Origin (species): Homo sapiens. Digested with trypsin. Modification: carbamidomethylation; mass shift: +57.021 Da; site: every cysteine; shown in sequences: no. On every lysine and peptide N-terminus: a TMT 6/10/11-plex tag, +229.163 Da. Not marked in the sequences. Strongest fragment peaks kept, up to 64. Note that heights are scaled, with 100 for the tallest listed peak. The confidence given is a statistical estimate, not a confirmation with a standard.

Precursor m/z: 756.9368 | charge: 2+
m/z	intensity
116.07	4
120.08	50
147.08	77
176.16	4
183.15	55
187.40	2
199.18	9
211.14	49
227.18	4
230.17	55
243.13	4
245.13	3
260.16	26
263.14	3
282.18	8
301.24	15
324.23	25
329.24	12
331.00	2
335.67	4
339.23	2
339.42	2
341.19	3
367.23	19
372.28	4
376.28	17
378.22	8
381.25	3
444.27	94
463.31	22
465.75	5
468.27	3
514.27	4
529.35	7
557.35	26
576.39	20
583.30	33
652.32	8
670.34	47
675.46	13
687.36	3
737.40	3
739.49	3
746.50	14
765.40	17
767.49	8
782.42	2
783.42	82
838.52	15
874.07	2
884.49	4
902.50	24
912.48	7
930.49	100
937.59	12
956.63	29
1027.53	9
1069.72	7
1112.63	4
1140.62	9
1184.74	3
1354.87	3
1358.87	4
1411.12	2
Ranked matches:
1. HTDSLFPILLQ (confidence 0.99)
Chemical formula: C68[13C]4H114N15[15N]O19
Calculated mass: 1511.8551 Da
Precursor mass error: +2.6 ppm
Explained intensity: 64%
From protein: Protein VAC14 homolog (VAC14, Q08AM6)
Location: 439-449
Neutral mass: 1511.859 Da
Cleavage: one end was not made by the enzyme
Peak assignments:
116.07	4	n/a
120.08	50	imm(F)
147.08	77	y1
176.16	4	n/a
183.15	55	internal PI-CO
187.40	2	n/a
199.18	9	internal IL-CO
211.14	49	internal PI
227.18	4	internal IL
230.17	55	tag ion
243.13	4	y2-NH3
245.13	3	internal FP
260.16	26	y2
263.14	3	n/a
282.18	8	n/a
301.24	15	n/a
324.23	25	internal PIL
329.24	12	n/a
331.00	2	n/a
335.67	4	n/a
339.23	2	a1
339.42	2	n/a
341.19	3	n/a
367.23	19	b1
372.28	4	n/a
376.28	17	n/a
378.22	8	n/a
381.25	3	n/a
444.27	94	n/a
463.31	22	n/a
465.75	5	b6++
468.27	3	b2
514.27	4	b7++
529.35	7	n/a
557.35	26	n/a
576.39	20	n/a
583.30	33	b3
652.32	8	b4-H2O
670.34	47	b4
675.46	13	n/a
687.36	3	n/a
737.40	3	n/a
739.49	3	n/a
746.50	14	n/a
765.40	17	n/a
767.49	8	n/a
782.42	2	n/a
783.42	82	b5
838.52	15	n/a
874.07	2	n/a
884.49	4	n/a
902.50	24	a6
912.48	7	b6-H2O
930.49	100	b6
937.59	12	n/a
956.63	29	n/a
1027.53	9	b7
1069.72	7	n/a
1112.63	4	a8
1140.62	9	b8
1184.74	3	n/a
1354.87	3	n/a
1358.87	4	n/a
1411.12	2	n/a